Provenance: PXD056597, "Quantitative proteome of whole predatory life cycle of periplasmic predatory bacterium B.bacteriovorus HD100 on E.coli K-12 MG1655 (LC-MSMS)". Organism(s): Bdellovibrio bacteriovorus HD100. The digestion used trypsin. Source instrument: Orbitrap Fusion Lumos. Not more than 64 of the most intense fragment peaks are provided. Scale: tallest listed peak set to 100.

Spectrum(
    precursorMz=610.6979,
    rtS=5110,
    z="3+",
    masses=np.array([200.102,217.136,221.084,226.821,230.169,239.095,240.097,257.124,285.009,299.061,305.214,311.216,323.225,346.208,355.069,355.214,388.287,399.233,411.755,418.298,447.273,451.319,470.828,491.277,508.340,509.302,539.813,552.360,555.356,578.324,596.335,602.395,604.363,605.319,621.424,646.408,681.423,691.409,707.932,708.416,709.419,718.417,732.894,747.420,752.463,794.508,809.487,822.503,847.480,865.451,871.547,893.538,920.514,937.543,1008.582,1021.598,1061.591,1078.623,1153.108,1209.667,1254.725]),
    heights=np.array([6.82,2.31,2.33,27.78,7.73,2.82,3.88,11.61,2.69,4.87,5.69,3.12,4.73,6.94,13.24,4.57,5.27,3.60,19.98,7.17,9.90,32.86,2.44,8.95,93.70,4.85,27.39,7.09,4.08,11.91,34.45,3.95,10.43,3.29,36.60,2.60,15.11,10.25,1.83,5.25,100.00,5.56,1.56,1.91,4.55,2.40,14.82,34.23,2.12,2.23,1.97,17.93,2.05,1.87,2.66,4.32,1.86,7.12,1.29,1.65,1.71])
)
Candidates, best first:
- (tmtpro)-GFSIIAQGMIGK(tmtpro) (prob. 99%)
Calculated monoisotopic mass: 1829.0730 Da; Precursor error: -0.6 ppm; Cleavages seen: 10 of 11; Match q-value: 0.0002
Ion assignments:
internal AQ: 200.102
internal AQG: 257.124
cleaved tag: 305.214
y3(2+): 311.216
y1: 451.319
y2: 508.340
b2: 509.302
b3-H2O: 578.324
b3: 596.335
y3: 621.424
a4: 681.423
b4-H2O: 691.409
b4: 709.419
y4: 752.463
a5: 794.508
y5: 809.487
b5: 822.503
b6: 893.538
y6-NH3: 920.514
y6: 937.543
y7: 1008.582
b7: 1021.598
b8-NH3: 1061.591
b8: 1078.623
b9: 1209.667